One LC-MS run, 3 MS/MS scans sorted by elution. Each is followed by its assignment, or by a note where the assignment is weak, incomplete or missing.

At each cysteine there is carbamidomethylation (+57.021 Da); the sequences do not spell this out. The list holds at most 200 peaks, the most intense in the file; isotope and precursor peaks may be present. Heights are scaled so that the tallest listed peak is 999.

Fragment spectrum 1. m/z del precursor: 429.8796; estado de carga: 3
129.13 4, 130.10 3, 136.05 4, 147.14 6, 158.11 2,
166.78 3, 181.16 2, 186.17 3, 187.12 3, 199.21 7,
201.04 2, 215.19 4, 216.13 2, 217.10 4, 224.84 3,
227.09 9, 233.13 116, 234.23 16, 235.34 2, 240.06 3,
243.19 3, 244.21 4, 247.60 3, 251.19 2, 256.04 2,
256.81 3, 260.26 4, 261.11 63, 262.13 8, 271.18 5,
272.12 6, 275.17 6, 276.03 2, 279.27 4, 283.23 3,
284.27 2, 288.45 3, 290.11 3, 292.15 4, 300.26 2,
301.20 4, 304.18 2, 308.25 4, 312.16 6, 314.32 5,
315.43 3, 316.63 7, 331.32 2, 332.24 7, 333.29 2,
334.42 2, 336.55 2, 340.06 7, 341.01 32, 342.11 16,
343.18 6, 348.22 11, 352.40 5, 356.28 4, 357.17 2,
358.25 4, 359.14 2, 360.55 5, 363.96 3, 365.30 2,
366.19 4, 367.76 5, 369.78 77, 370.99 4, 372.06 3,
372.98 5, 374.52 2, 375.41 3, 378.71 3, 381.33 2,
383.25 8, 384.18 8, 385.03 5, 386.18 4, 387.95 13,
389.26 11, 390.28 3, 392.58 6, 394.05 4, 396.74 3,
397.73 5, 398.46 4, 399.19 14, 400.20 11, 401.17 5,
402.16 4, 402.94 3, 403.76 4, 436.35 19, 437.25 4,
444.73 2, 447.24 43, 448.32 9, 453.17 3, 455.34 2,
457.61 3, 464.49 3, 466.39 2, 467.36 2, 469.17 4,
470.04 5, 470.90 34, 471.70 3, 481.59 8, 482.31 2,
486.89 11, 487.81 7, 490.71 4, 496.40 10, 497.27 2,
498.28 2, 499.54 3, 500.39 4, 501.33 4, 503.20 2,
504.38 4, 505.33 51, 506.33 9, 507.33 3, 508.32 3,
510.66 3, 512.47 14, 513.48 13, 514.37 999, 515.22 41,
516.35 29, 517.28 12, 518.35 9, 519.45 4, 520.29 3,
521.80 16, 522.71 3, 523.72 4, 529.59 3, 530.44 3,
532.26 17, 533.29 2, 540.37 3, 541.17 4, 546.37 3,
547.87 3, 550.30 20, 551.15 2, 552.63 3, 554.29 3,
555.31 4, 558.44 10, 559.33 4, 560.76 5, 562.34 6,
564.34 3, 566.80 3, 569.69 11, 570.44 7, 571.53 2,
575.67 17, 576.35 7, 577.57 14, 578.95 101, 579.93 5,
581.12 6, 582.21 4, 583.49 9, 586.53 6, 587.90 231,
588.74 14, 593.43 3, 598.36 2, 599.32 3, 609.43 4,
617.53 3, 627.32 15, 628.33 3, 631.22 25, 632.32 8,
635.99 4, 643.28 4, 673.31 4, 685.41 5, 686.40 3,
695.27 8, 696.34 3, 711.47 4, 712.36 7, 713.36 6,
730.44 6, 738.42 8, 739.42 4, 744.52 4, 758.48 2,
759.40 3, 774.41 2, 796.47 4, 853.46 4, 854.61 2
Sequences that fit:
* LFSSDYQN[Deamidated]GKK [0.95]
Calculated monoisotopic mass: 1286.6143 Da | Precursor mass error: +2.1 ppm | Source protein: Lppt protein (mhp384, Q600S0) | Observed mass: 1286.617 Da
Annotated peaks: 514.37 = y9^2, 587.90 = y10^2, 233.13 = a2, 578.95 = y10-H2O^2, 369.78 = y6^2, 261.11 = b2, 505.33 = y9-H2O^2, 447.24 = y4, 470.90 = y8^2, 448.32 = y4 13C

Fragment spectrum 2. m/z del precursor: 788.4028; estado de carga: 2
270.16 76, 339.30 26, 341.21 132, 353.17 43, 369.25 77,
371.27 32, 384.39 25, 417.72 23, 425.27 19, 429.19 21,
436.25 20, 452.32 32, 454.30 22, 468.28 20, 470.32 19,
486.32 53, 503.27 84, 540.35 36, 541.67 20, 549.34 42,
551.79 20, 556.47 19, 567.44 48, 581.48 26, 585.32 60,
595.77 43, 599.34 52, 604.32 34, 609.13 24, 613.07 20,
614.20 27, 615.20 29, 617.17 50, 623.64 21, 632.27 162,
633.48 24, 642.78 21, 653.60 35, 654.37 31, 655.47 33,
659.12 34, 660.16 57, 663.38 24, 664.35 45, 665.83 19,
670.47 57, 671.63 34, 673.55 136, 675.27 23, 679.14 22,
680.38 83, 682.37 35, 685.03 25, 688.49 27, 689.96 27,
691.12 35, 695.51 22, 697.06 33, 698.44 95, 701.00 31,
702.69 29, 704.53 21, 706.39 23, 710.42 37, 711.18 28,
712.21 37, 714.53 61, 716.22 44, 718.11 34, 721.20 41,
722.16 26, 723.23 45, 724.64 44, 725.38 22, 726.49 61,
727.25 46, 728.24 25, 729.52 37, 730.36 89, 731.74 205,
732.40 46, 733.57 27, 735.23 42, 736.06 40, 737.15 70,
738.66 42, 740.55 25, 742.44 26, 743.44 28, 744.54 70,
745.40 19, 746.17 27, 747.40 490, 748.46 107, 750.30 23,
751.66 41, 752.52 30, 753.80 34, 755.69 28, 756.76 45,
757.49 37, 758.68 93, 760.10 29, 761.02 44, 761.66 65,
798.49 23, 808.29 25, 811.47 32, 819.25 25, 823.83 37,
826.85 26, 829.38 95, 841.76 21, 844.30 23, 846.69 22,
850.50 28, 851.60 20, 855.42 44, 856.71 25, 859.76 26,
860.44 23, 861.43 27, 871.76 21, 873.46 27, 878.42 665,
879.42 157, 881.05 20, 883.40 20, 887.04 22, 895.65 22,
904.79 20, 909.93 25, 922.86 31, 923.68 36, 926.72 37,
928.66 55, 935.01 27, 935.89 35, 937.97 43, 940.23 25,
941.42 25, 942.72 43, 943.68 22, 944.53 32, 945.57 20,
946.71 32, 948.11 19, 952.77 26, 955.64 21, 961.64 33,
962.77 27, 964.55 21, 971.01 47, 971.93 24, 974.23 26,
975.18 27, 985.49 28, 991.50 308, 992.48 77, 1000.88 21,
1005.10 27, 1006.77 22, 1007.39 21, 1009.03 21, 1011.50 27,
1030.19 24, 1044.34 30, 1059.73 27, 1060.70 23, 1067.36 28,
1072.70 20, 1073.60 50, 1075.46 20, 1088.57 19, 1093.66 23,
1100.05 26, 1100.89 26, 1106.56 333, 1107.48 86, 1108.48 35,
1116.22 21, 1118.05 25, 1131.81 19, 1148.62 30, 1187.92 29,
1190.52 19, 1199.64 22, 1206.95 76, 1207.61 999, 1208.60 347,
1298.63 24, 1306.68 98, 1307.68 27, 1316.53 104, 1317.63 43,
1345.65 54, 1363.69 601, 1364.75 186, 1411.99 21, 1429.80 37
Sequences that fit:
* IVGVTN[Deamidated]LMDENEIK [0.99]
Calculated monoisotopic mass: 1574.7862 Da | Precursor mass error: +3.1 ppm | Source protein: Pentitol phosphotransferase enzyme II, B component (sgaB, Q600R7) | Observed mass: 1574.791 Da
Annotated peaks: 1207.61 = y10, 878.42 = y7, 1363.69 = y12, 747.40 = y6, 1208.60 = y10 13C, 1106.56 = y9, 991.50 = y8, 731.74 = y13^2, 1364.75 = y12 13C, 632.27 = y5, 879.42 = y7 13C, 673.55 = y12-H2O^2, 341.21 = a4, 748.46 = y6 13C, 1316.53 = b12, 1306.68 = y11, 829.38 = b8, 698.44 = b7, 730.36 = y6-NH3, 1107.48 = y9 13C, 503.27 = y4, 680.38 = b7-H2O, 369.25 = b4, 992.48 = y8 13C, 270.16 = b3, 585.32 = b6, 1345.65 = y12-H2O, 486.32 = y4-NH3, 1073.60 = b10, 567.44 = b6-H2O, 1317.63 = b12 13C, 1429.80 = b13, 811.47 = b8-H2O, 944.53 = b9, 371.27 = y3-H2O, 452.32 = b5-H2O, 1307.68 = y11 13C, 1298.63 = b12-H2O, 860.44 = y7-H2O, 945.57 = b9 13C, 1088.57 = y9-H2O, 470.32 = b5

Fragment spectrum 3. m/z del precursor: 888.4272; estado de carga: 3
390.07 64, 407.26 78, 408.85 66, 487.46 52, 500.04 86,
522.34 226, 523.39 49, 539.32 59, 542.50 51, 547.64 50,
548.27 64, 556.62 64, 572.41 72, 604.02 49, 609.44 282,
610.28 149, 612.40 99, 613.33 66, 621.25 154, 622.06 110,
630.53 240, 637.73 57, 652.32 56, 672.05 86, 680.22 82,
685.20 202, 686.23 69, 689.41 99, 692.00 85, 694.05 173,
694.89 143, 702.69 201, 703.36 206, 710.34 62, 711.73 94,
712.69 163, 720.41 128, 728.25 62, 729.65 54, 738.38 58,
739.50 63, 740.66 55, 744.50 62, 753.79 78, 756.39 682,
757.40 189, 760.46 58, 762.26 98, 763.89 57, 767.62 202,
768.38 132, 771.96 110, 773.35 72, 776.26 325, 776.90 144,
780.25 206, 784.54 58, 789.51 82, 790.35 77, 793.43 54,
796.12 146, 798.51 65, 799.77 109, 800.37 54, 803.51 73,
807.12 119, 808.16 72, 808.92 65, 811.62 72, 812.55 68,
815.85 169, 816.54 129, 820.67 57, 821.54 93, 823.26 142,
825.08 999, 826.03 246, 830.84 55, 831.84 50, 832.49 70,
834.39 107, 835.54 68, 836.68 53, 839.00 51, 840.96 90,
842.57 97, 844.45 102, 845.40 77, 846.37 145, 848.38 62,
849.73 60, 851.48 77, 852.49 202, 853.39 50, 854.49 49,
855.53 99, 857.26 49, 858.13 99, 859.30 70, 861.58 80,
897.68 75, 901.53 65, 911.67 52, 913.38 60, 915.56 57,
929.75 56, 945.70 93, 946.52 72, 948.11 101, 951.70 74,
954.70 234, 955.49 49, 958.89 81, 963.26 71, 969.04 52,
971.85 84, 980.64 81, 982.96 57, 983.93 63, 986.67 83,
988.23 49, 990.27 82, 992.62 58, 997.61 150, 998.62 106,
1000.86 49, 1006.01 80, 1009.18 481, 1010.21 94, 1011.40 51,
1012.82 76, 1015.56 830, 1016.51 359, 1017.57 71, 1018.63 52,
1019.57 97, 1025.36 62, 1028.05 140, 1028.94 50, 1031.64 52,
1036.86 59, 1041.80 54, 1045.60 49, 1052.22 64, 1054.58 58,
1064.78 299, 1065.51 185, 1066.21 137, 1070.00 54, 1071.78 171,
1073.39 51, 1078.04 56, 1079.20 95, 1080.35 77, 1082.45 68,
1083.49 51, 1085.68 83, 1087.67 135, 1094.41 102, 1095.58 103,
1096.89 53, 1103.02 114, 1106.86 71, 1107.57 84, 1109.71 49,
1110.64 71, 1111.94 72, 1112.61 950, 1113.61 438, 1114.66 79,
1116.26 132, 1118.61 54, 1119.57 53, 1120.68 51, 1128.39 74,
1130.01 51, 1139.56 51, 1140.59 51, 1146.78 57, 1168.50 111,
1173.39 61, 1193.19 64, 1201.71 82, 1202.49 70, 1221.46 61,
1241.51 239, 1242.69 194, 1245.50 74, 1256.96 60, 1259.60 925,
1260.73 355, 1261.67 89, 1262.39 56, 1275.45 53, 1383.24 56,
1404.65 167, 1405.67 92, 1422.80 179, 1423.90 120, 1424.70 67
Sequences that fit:
* TGHLIYSENPEYFN[Deamidated]QIFSDFIK [0.65]
* TGHLIYSENPEYFNQ[Deamidated]IFSDFIK [0.15]
* TGHLIYSENPEYFNQ[Deamidated]IFSDFLK [0.15]
Observed mass: 2662.260 Da
Annotated peaks (first sequence): 825.08 = y13^2, 1112.61 = y9 or b10, 1259.60 = y10, 1015.56 = b9, 756.39 = y6, 1016.51 = b9 13C, 1260.73 = y10 13C, 776.26 = y12^2 or b13^2, 609.44 = y5, 630.53 = y10^2, 954.70 = b16^2, 522.34 = y4 or b5, 852.49 = y7-NH3, 757.40 = y6 13C, 1422.80 = y11, 1071.78 = b18^2 or y17^2, 1404.65 = b12, 621.25 = b11^2, 997.61 = y8, 610.28 = y5 13C, 1028.05 = b17^2, 1423.90 = y11 13C, 998.62 = y8 13C, 1095.58 = b10-NH3 or y9-NH3, 1405.67 = b12 13C, 990.27 = y16^2, 407.26 = y3, 901.53 = b8, 853.39 = y7-NH3 13C

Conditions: Species in the dataset: Mesomycoplasma hyopneumoniae 232 and Mycoplasma feriruminatoris. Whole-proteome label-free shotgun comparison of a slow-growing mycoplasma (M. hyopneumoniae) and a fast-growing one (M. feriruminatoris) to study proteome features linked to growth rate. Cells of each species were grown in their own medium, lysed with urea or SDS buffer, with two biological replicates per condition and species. Recorded for this sample: strain: 232; material: cells; medium: Hayflick medium without glucose with 0.5% sodium pyruvate; time: 48 h growth. Peptides were generated by digestion with trypsin. Recorded with CID fragmentation (instrument: LTQ Orbitrap Velos). Low-resolution MS/MS; allow 0.5 m/z on fragment masses.